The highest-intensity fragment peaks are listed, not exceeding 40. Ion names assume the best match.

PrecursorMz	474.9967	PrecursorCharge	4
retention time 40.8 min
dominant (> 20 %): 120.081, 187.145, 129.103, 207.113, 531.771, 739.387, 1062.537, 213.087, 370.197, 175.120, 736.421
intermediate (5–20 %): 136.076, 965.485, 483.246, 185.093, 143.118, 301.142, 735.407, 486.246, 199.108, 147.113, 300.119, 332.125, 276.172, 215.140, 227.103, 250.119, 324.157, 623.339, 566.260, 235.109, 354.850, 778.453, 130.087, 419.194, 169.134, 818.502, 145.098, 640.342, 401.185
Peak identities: 120.08 (F immonium); 175.12 (y1); 235.11 (y4-NH3++); 300.12 (internal PDS); 324.16 (internal PPE); 354.85 (y9+++); 370.20 (y6++); 483.25 (y8++); 486.25 (y4); 531.77 (y9++); 739.39 (y6); 965.49 (y8); 1062.54 (y9)
ID: LPDSFFKPPEPK[Formyl]SHSR
Estimated confidence: 35%
Runners-up: none

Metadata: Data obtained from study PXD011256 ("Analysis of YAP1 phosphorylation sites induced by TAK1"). Sample origin: Homo sapiens. Experimental condition: strain: HEK293T; material: cells; genotype: Flag-YAP with HA-TAK1 overexpression; extract: anti-Flag immunoprecipitate (YAP). The peptides result from digestion with trypsin. Measured on LTQ Orbitrap Elite (HCD).